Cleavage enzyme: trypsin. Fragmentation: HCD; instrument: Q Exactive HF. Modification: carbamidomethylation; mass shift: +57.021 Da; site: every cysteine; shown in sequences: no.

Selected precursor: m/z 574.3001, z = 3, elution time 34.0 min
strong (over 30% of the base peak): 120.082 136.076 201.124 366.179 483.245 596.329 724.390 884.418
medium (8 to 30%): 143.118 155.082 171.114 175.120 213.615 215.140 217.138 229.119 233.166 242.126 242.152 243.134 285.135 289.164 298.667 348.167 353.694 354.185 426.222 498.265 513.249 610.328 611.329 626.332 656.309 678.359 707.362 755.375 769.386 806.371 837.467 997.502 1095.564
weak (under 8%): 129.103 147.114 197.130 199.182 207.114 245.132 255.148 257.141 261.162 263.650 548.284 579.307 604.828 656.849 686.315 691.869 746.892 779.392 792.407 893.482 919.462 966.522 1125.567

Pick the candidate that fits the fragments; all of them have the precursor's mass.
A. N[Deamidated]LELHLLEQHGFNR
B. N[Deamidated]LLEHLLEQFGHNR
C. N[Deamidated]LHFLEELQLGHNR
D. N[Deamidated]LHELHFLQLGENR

C, namely N[Deamidated]LHFLEELQLGHNR. Ion matches (b and y): 4 for A, 8 for B, 24 for C and 6 for D.

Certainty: near certain, 98%
Marked peaks: y4 = 483.245, y5 = 596.329, b7 = 884.418, y6 = 724.390, b3 = 366.179, a2 = 201.124, imm F = 120.082, b6 = 755.375, b4 = 513.249, y6-NH3 = 707.362, b5 = 626.332, y1 = 175.120, y3 = 426.222, b8 = 997.502, LG-CO internal = 143.118, y6-NH3²⁺ = 354.185, y2 = 289.164, b2 = 229.119, FL-CO internal = 233.166, y7 = 837.467, LE-CO internal = 215.140, y12³⁺ = 498.265, y9 = 1095.564, y4²⁺ = 242.126, LG internal = 171.114, y3²⁺ = 213.615, LQ internal = 242.152, HF internal = 285.135, LE internal = 243.134, b3-H2O = 348.167, y11²⁺ = 678.359, y5²⁺ = 298.667, y8 = 966.522, y10²⁺ = 604.828, b9 = 1125.567, HF-CO internal = 257.141, y9²⁺ = 548.284, FL internal = 261.162, y5-NH3 = 579.307, y12²⁺ = 746.892